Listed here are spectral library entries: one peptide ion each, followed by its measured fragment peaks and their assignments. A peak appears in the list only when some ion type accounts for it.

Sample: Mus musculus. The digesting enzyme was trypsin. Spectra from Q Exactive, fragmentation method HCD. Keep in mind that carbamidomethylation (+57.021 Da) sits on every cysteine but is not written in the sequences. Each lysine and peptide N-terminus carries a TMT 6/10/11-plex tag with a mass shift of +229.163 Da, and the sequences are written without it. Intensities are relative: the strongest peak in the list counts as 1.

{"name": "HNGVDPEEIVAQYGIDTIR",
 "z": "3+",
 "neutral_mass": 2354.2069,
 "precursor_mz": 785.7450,
 "peaks": [[101.072,0.03,"Imm-Q"],[102.055,0.05,"Imm-E"],[110.072,0.11,"Imm-H"],[136.076,0.04,"Imm-Y"],[143.118,0.06,"internal-VA-CO"],[171.113,0.04,"internal-VA"],[175.119,0.21,"y1"],[187.145,0.03,"internal-TI-CO"],[199.108,0.16,"internal-PE-CO"],[200.103,0.05,"internal-AQ"],[213.087,0.06,"internal-DP"],[215.139,0.03,"internal-TI"],[227.103,0.37,"internal-PE"],[230.170,0.23,"intact tag"],[241.082,0.05,"internal-EE-H2O"],[241.139,0.05,"b2++"],[259.093,0.08,"internal-EE"],[269.650,0.13,"b3++"],[288.203,0.05,"y2"],[338.135,0.05,"internal-PEE-H2O"],[339.234,0.03,"a1"],[342.129,0.06,"internal-DPE"],[356.145,0.60,"internal-PEE"],[367.229,0.13,"b1"],[367.694,0.03,"b5-H2O++"],[368.184,0.04,"b5-NH3++"],[376.698,0.41,"b5++"],[389.251,0.24,"y3"],[425.225,0.10,"b6++"],[469.230,0.07,"internal-PEEI"],[471.172,0.07,"internal-DPEE"],[480.741,0.03,"b7-H2O++"],[481.273,0.06,"b2"],[489.746,0.26,"b7++"],[504.278,0.10,"y4"],[538.294,0.13,"b3"],[554.267,0.53,"b8++"],[609.367,0.12,"a4"],[610.810,0.08,"b9++"],[617.362,0.04,"y5"],[637.362,0.29,"b4"],[674.383,0.27,"y6"],[735.361,0.05,"b5-NH3"],[752.389,1.00,"b5"],[837.446,0.17,"y7"],[948.482,0.06,"y8-NH3"],[965.505,0.04,"y8"],[978.487,0.05,"b7"],[1036.543,0.13,"y9"],[1107.530,0.08,"b8"],[1135.610,0.05,"y10"]]}
Match probability: 99%

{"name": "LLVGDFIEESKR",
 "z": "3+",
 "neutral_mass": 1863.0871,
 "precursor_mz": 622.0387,
 "peaks": [[102.056,0.05,"Imm-E"],[120.081,0.23,"Imm-F"],[175.119,0.26,"y1"],[230.171,1.00,"intact tag"],[310.208,0.14,"y3++"],[315.260,0.29,"a1"],[343.255,0.44,"b1"],[374.730,0.13,"y4++"],[428.344,0.04,"a2"],[456.339,0.24,"b2"],[555.407,0.10,"b3"],[569.327,0.26,"y7++"],[612.430,0.05,"b4"],[655.352,0.04,"y9++"],[655.852,0.04,"y9++ M+1"],[704.885,0.06,"y10++"],[727.458,0.32,"b5"],[748.452,0.05,"y4"],[761.427,0.04,"y11++"],[761.931,0.07,"y11++ M+1"],[874.524,0.14,"b6"],[877.498,0.04,"y5"],[1309.695,0.04,"y9"]]}
Match probability: 99%